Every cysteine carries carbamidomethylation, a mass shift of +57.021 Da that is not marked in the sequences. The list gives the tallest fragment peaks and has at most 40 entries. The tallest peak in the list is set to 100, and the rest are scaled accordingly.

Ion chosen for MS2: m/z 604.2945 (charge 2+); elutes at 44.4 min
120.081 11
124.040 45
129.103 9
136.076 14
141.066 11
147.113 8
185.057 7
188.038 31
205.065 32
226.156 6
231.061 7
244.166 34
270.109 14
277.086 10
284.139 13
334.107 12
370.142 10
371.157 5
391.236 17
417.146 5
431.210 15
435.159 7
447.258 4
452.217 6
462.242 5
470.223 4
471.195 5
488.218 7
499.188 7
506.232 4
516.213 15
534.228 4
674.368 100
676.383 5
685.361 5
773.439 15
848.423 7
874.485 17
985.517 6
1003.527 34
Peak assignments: 147.11 is y_1 +K; 244.17 is y_2 +P; 391.24 is y_3 +F; 674.37 is y_5 +PW; 773.44 is y_6 +V; 874.49 is y_7 +T; 1003.53 is y_8 +E; 205.07 is b_2 +GM(+15.99); 334.11 is b_3 +E; 435.16 is b_4 +T; 534.23 is b_5 +V; 129.10 is y_1-H2O; 226.16 is y_2-H2O; 985.52 is y_8-H2O; 141.07 is b_2-CH4SO; 270.11 is b_3-CH4SO; 371.16 is b_4-CH4SO; 417.15 is b_4-H2O; 470.22 is b_5-CH4SO; 516.21 is b_5-H2O; 506.23 is a_5; 277.09 is internal M(+15.99)E; 284.14 is internal PW; 431.21 is internal PWF; 120.08 is immonium F
Best candidate: GM(+15.99)ETVPWFPK - almost certain, 99%
Calculated mass: 1206.5743 Da; Precursor mass error: +0.1 ppm; Matched intensity: 71%; Backbone bonds with an ion: 7 of 9; Organism: Homo sapiens; Precursor neutral mass: 1206.574 Da

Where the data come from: Organism of origin: Homo sapiens. Peptide fragmentation: HCD.